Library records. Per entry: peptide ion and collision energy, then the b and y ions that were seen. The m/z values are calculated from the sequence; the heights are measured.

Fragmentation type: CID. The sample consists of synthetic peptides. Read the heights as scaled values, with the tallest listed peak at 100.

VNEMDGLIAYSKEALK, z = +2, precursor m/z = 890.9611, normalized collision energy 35
• 260.1969	1 = y2+
• 331.2340	6 = y3+
• 343.1612	12 = b3+
• 455.2556	3 = y8++
• 460.2766	8 = y4+
• 474.2017	6 = b4+
• 568.3397	2 = y10++
• 588.3715	10 = y5+
• 589.2286	21 = b5+
• 596.8505	10 = y11++
• 646.2501	4 = b6+
• 654.3639	6 = y12++
• 661.3265	4 = b12++
• 675.4036	39 = y6+
• 719.8842	16 = y13++
• 759.3342	28 = b7+
• 761.3663	14 = b14++
• 784.4055	37 = y14++
• 817.9084	8 = b15++
• 838.4669	61 = y7+
• 841.4269	31 = y15++
• 872.4182	26 = b8+
• 909.5040	100 = y8+
• 943.4553	11 = b9+
• 1022.5881	76 = y9+
• 1106.5187	12 = b10+
• 1135.6721	12 = y10+
• 1192.6936	77 = y11+
• 1193.5507	47 = b11+
• 1307.7206	29 = y12+
• 1321.6456	5 = b12+
• 1438.7610	9 = y13+
• 1450.6882	14 = b13+
• 1521.7253	13 = b14+
• 1567.8036	5 = y14+
• 1634.8094	14 = b15+
• 1681.8466	1 = y15+

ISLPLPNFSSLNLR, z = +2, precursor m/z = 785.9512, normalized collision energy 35
• 288.2030	1 = y2+
• 314.2074	1 = b3+
• 402.2459	1 = y3+
• 411.2602	2 = b4+
• 418.7349	1 = y7++
• 475.7563	1 = y8++
• 515.3300	2 = y4+
• 524.2827	33 = y9++
• 524.3442	33 = b5+
• 580.8248	1 = y10++
• 602.3621	2 = y5+
• 621.3970	1 = b6+
• 629.3511	100 = y11++
• 685.8932	32 = y12++
• 689.3940	6 = y6+
• 729.4092	2 = y13++
• 735.4399	1 = b7+
• 836.4625	3 = y7+
• 882.5084	1 = b8+
• 950.5054	1 = y8+
• 969.5404	1 = b9+
• 1047.5582	57 = y9+
• 1056.5724	1 = b10+
• 1160.6422	3 = y10+
• 1169.6565	1 = b11+
• 1257.6949	25 = y11+
• 1283.6995	1 = b12+
• 1370.7791	1 = y12+
• 1396.7834	1 = b13+
• 1457.8110	1 = y13+

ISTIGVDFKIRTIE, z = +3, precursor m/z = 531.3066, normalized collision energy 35
• 201.1234	8 = b2+
• 261.1445	1 = y2+
• 302.1711	1 = b3+
• 316.1923	1 = y5++
• 362.1922	1 = y3+
• 380.2398	1 = y6++
• 415.2551	2 = b4+
• 453.7740	40 = y7++
• 472.2766	1 = b5+
• 511.2875	2 = y8++
• 518.2933	1 = y4+
• 560.8217	2 = y9++
• 571.3450	1 = b6+
• 589.3324	50 = y10++
• 615.8639	1 = b11++
• 631.3774	2 = y5+
• 645.8745	46 = y11++
• 666.3877	1 = b12++
• 686.3719	4 = b7+
• 696.3983	100 = y12++
• 722.9297	5 = b13++
• 739.9143	41 = y13++
• 759.4723	1 = y6+
• 833.4404	1 = b8+
• 906.5407	1 = y7+
• 961.5353	1 = b9+
• 1021.5677	1 = y8+
• 1177.6576	1 = y10+
• 1230.7205	1 = b11+

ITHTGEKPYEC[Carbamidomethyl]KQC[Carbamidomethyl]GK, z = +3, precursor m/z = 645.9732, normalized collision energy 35
• 204.1343	3 = y2+
• 215.1390	4 = b2+
• 310.6629	1 = y5++
• 320.1585	4 = b6++
• 352.1979	10 = b3+
• 364.1649	2 = y3+
• 384.2060	3 = b7++
• 390.6782	15 = y6++
• 432.7323	4 = b8++
• 453.2456	11 = b4+
• 455.1995	4 = y7++
• 492.2235	9 = y4+
• 510.2671	6 = b5+
• 514.2640	4 = b9++
• 578.7853	7 = b10++
• 585.2575	20 = y9++
• 620.3185	22 = y5+
• 658.8006	2 = b11++
• 713.8263	22 = y11++
• 722.8481	2 = b12++
• 742.3370	100 = y12++
• 767.4046	8 = b7+
• 780.3491	9 = y6+
• 786.8774	3 = b13++
• 864.4574	4 = b8+
• 895.4034	4 = b15++
• 909.3917	9 = y7+
• 911.9142	6 = y15++
• 1027.5208	1 = b9+
• 1072.4551	1 = y8+
• 1169.5078	6 = y9+

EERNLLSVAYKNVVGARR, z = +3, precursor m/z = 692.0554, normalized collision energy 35
• 208.1004	1 = b3++
• 230.1430	1 = y4++
• 259.0925	1 = b2+
• 265.1219	1 = b4++
• 279.6772	2 = y5++
• 329.2114	2 = y6++
• 331.2201	1 = y2+
• 378.2060	1 = b6++
• 386.2328	7 = y7++
• 402.2572	5 = y3+
• 415.1936	6 = b3+
• 421.7220	2 = b7++
• 450.2803	9 = y8++
• 459.2786	11 = y4+
• 471.2562	1 = b8++
• 506.7747	2 = b9++
• 529.2365	3 = b4+
• 531.8120	7 = y9++
• 558.3470	19 = y5+
• 567.3306	10 = y10++
• 588.3064	2 = b10++
• 616.8647	11 = y11++
• 642.3206	4 = b5+
• 657.4155	10 = y6+
• 660.3807	44 = y12++
• 709.3754	12 = b12++
• 716.9228	31 = y13++
• 755.4046	19 = b6+
• 758.9095	6 = b13++
• 771.4584	15 = y7+
• 773.4648	14 = y14++
• 808.4437	4 = b14++
• 830.4863	45 = y15++
• 836.9545	1 = b15++
• 842.4366	8 = b7+
• 872.4730	2 = b16++
• 899.5533	9 = y8+
• 908.5369	1 = y16++
• 941.5051	43 = b8+
• 950.5236	100 = b17++
• 1012.5422	27 = b9+
• 1062.6167	2 = y9+
• 1133.6538	1 = y10+
• 1175.6055	24 = b10+
• 1232.7222	1 = y11+
• 1303.7004	5 = b11+
• 1319.7543	1 = y12+
• 1417.7434	1 = b12+
• 1516.8118	1 = b13+
• 1615.8802	1 = b14+
• 1672.9017	1 = b15+
• 1743.9388	1 = b16+

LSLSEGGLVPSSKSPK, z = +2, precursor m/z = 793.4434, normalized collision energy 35
• 244.1656	2 = y2+
• 314.2074	1 = b3+
• 331.1976	4 = y3+
• 401.2395	1 = b4+
• 415.2425	2 = y8++
• 459.2926	2 = y4+
• 500.2953	1 = y10++
• 528.8060	2 = y11++
• 530.2820	2 = b5+
• 546.3246	2 = y5+
• 587.3035	1 = b6+
• 593.3273	4 = y12++
• 628.3483	6 = b13++
• 633.3566	3 = y6+
• 636.8433	13 = y13++
• 644.3250	3 = b7+
• 671.8643	2 = b14++
• 693.3854	15 = y14++
• 720.3907	3 = b15++
• 730.4094	100 = y7+
• 736.9014	7 = y15++
• 757.4091	6 = b8+
• 829.4778	27 = y8+
• 856.4775	9 = b9+
• 942.5618	6 = y9+
• 953.5302	1 = b10+
• 999.5833	10 = y10+
• 1040.5623	1 = b11+
• 1056.6047	32 = y11+
• 1127.5942	1 = b12+
• 1185.6473	7 = y12+
• 1255.6892	3 = b13+
• 1272.6794	6 = y13+
• 1342.7213	7 = b14+
• 1385.7634	1 = y14+
• 1439.7740	1 = b15+
• 1472.7955	1 = y15+

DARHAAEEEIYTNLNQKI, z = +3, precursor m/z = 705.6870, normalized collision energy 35
• 240.6193	2 = b4++
• 260.1969	6 = y2+
• 276.1379	1 = b5++
• 308.1949	1 = y5++
• 311.6564	2 = b6++
• 343.1725	1 = b3+
• 365.2163	1 = y6++
• 376.1777	4 = b7++
• 388.2554	4 = y3+
• 415.7402	1 = y7++
• 440.6990	11 = b8++
• 480.2314	2 = b4+
• 502.2984	27 = y4+
• 551.2685	3 = b5+
• 553.8138	4 = y9++
• 561.7623	100 = b10++
• 615.3824	11 = y5+
• 618.3351	2 = y10++
• 622.3056	5 = b6+
• 643.2940	34 = b11++
• 693.8179	8 = b12++
• 729.4254	19 = y6+
• 747.3777	1 = y12++
• 750.8393	19 = b13++
• 751.3482	30 = b7+
• 782.8963	1 = y13++
• 807.3813	48 = b14++
• 818.4149	1 = y14++
• 830.4730	30 = y7+
• 864.4028	44 = b15++
• 880.3907	4 = b8+
• 886.9443	1 = y15++
• 928.4321	93 = b16++
• 964.9949	15 = y16++
• 992.4796	56 = b17++
• 993.5364	52 = y8+
• 1000.5134	1 = y17++
• 1009.4333	10 = b9+
• 1106.6205	6 = y9+
• 1122.5175	11 = b10+
• 1235.6631	2 = y10+
• 1285.5808	2 = b11+
• 1364.7056	1 = y11+
• 1386.6284	1 = b12+
• 1493.7482	1 = y12+
• 1500.6714	1 = b13+
• 1564.7853	1 = y13+
• 1613.7554	1 = b14+
• 1727.7983	1 = b15+

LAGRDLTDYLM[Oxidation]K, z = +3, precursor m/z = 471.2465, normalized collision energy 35
• 147.1128	1 = y1+
• 147.5777	1 = y2++
• 185.1284	8 = b2+
• 199.6292	1 = b4++
• 204.1198	1 = y3++
• 242.1499	1 = b3+
• 257.1426	1 = b5++
• 285.6514	2 = y4++
• 294.1482	2 = y2+
• 313.6847	2 = b6++
• 343.1649	3 = y5++
• 364.2085	4 = b7++
• 393.6888	5 = y6++
• 398.2510	1 = b4+
• 407.2323	7 = y3+
• 450.2308	9 = y7++
• 503.2536	1 = b9++
• 507.7443	1 = y8++
• 513.2780	2 = b5+
• 559.7957	1 = b10++
• 570.2956	12 = y4+
• 585.7948	1 = y9++
• 626.3621	5 = b6+
• 633.3134	2 = b11++
• 649.8241	100 = y11++
• 685.3225	15 = y5+
• 727.4097	3 = b7+
• 786.3702	5 = y6+
• 842.4366	2 = b8+
• 899.4543	1 = y7+
• 1005.5000	1 = b9+
• 1014.4812	1 = y8+
• 1118.5841	1 = b10+
• 1170.5823	1 = y9+

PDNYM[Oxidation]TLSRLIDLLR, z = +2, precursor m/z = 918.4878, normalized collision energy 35
• 288.2030	1 = y2+
• 327.1299	1 = b3+
• 401.2871	100 = y3+
• 449.7953	1 = y7++
• 490.1932	1 = b4+
• 493.3113	1 = y8++
• 516.3140	2 = y4+
• 549.8533	1 = y9++
• 600.3771	1 = y10++
• 604.2924	1 = b10++
• 629.3981	2 = y5+
• 637.2286	1 = b5+
• 660.8345	1 = b11++
• 673.8948	1 = y11++
• 718.3480	4 = b12++
• 738.2763	1 = b6+
• 742.4822	4 = y6+
• 755.4265	2 = y12++
• 774.8900	2 = b13++
• 812.4480	93 = y13++
• 831.4320	2 = b14++
• 851.3604	2 = b7+
• 869.9614	3 = y14++
• 898.5833	1 = y7+
• 985.6153	1 = y8+
• 1094.4935	2 = b9+
• 1098.6993	1 = y9+
• 1199.7471	1 = y10+
• 1207.5776	2 = b10+
• 1320.6616	3 = b11+
• 1346.7825	1 = y11+
• 1435.6886	98 = b12+
• 1548.7727	1 = b13+
• 1623.8887	1 = y13+
• 1661.8567	6 = b14+

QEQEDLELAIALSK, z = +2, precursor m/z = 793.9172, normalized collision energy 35
• 234.1448	13 = y2+
• 258.1085	11 = b2+
• 347.2289	21 = y3+
• 358.2393	2 = y7++
• 386.1670	5 = b3+
• 418.2660	82 = y4+
• 479.3026	1 = y9++
• 515.2096	5 = b4+
• 531.3501	66 = y5+
• 536.8160	2 = y10++
• 601.3373	3 = y11++
• 602.3872	75 = y6+
• 630.2366	8 = b5+
• 665.3666	29 = y12++
• 715.4713	74 = y7+
• 729.8879	12 = y13++
• 743.3206	10 = b6+
• 844.5139	100 = y8+
• 872.3632	13 = b7+
• 957.5979	60 = y9+
• 985.4473	11 = b8+
• 1056.4844	17 = b9+
• 1072.6249	64 = y10+
• 1169.5685	24 = b10+
• 1201.6675	41 = y11+
• 1240.6056	11 = b11+
• 1329.7261	38 = y12+
• 1353.6897	13 = b12+
• 1440.7217	5 = b13+
• 1458.7687	4 = y13+

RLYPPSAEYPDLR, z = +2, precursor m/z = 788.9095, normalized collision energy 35
• 270.1924	1 = b2+
• 288.2030	46 = y2+
• 393.2189	1 = b7++
• 403.2299	1 = y3+
• 432.2165	1 = y7++
• 433.2558	3 = b3+
• 457.7402	1 = b8++
• 500.2827	1 = y4+
• 524.2589	1 = y9++
• 530.3085	1 = b4+
• 539.2719	1 = b9++
• 572.7853	2 = y10++
• 587.7982	1 = b10++
• 627.3613	1 = b5+
• 645.3117	1 = b11++
• 654.3170	1 = y11++
• 663.3461	13 = y5+
• 710.8590	1 = y12++
• 714.3933	2 = b6+
• 863.4258	1 = y7+
• 914.4730	18 = b8+
• 950.4578	1 = y8+
• 1047.5105	1 = y9+
• 1077.5364	6 = b9+
• 1144.5634	4 = y10+
• 1174.5891	1 = b10+
• 1289.6161	100 = b11+
• 1307.6266	2 = y11+
• 1402.7002	3 = b12+
• 1420.7107	3 = y12+